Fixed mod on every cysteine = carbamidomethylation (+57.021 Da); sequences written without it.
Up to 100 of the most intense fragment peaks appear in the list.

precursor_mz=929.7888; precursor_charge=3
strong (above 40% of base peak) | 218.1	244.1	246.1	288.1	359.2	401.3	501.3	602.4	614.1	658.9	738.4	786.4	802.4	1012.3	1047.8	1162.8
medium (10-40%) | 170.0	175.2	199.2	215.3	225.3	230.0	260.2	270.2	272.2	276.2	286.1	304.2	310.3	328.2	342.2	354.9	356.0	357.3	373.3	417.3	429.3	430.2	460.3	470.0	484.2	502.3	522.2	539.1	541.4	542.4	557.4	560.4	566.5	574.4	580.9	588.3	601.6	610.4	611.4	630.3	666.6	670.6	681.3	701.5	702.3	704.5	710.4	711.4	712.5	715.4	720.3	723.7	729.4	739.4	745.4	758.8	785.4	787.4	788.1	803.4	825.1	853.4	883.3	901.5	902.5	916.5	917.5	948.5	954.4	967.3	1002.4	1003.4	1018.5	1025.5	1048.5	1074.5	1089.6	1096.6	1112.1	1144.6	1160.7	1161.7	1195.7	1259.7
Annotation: no assignments
Candidate peptides: no peptide assigned
Precursor neutral mass: 2786.345 Da

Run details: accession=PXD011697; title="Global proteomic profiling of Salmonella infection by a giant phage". The sample comes from Salmonella phage SPN3US. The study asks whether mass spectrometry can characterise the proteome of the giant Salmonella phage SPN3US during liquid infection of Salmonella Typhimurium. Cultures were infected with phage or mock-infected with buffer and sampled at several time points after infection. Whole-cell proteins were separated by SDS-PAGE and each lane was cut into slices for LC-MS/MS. Sample conditions: material: cells; medium: M9CA medium with glucose. The digesting enzyme was trypsin. Acquired on Orbitrap Fusion Lumos. MS2 resolution: low (0.5 m/z tolerance).